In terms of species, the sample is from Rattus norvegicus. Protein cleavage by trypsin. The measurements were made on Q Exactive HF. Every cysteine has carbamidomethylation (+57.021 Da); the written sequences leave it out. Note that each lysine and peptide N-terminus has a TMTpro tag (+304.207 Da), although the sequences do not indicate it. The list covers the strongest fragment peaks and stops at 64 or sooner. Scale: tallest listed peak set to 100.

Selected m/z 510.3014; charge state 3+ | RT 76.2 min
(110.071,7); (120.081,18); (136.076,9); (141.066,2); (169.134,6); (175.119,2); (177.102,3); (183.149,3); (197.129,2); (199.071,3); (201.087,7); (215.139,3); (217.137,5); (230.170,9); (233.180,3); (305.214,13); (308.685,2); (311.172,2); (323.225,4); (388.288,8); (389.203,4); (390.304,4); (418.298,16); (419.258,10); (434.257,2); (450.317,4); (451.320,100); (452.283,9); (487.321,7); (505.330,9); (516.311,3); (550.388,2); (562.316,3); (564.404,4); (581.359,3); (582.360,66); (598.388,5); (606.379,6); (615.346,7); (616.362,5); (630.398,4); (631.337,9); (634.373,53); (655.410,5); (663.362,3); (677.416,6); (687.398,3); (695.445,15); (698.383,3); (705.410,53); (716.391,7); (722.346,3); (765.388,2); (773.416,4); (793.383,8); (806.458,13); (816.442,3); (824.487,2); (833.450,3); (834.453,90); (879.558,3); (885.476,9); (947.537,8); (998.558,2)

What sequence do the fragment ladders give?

The precursor appears at m/z 510.3014 with charge 3+; its neutral mass is 1527.882 Da.

y ions in order from the C-terminus, measured from water plus a proton (19.018):
y1 451.320: +432.302 = K(+304.21)
y2 582.360: +131.040 = M
y3 695.445: +113.085 = L/I
y4 824.487: +129.042 = E
From the end of the y ladder to the whole peptide (MH+): 704.40 = a gap, left open

With a proton (1.007) as the starting point, the b ladder from the N-terminus reads:
b1 418.298: +417.291 = L/I with the terminal +304.21
b2 505.330: +87.032 = S
b3 634.373: +129.043 = E
b4 705.410: +71.037 = A
b5 834.453: +129.043 = E
b6 947.537: +113.084 = L/I
Whole peptide (MH+, less water) minus the last b ion: 563.34 = tentatively K(+304.21) + M, order unknown

Spectrum assigned to LSEAELMK (calc. 1527.883 Da). Telling L from I takes more than these masses.

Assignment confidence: firm
What each peak is: 201.087 (int. EA), 305.214 (tag ion), 390.304 (a1), 418.298 (b1), 451.320 (y1), 487.321 (b2-H2O), 505.330 (b2), 582.360 (y2), 606.379 (a3), 616.362 (b3-H2O), 634.373 (b3), 677.416 (a4), 687.398 (b4-H2O), 695.445 (y3), 705.410 (b4), 806.458 (a5), 816.442 (b5-H2O), 824.487 (y4), 834.453 (b5), 947.537 (b6)